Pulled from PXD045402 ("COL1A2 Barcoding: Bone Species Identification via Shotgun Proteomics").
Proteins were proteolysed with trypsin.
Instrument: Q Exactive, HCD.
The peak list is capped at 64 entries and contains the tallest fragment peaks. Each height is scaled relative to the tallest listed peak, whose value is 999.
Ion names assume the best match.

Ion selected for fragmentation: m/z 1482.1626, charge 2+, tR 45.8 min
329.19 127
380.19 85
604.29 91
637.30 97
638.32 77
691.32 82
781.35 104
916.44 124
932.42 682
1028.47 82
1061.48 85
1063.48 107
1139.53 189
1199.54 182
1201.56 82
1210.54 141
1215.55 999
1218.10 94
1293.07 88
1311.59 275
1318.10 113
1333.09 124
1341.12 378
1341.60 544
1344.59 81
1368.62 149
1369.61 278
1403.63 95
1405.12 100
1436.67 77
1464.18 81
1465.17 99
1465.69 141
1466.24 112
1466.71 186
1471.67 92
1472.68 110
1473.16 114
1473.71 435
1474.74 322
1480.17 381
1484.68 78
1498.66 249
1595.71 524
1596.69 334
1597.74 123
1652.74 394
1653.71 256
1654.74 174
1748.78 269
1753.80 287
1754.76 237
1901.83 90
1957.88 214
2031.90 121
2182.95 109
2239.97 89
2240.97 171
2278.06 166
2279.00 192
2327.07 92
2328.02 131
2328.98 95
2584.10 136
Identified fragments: 329.19: y3; 637.30: b8; 781.35: b10; 916.44: y10; 1063.48: b13; 1210.54: b14; 1215.55: y13; 1311.59: b15; 1344.59: y14; 1368.62: b16; 1405.12: y31²⁺; 1465.69: b17; 1466.71: b17 M+1; 1473.16: prec-H2O²⁺; 1498.66: y16; 1595.71: y17; 1652.74: y18; 1748.78: b20; 1753.80: y19; 1901.83: b22-NH3; 1957.88: y21; 2182.95: y23; 2239.97: y24; 2240.97: y24 M+1; 2327.07: y25
First choice: GPP(ox)GPAGSSGPQGFTGPPGEP(ox)GEAGASGPM(ox)GPR - doubtful; alternatively GPP(ox)GPAGSSGPQGFTGPPGEPGEAGASGP(ox)M(ox)GPR - doubtful; alternatively GPP(ox)GPAGSSGPQGFTGPPGEP(ox)GEAGASGP(ox)MGPR - doubtful
The doubt is over which residue is modified.
Neutral mass: 2962.311 Da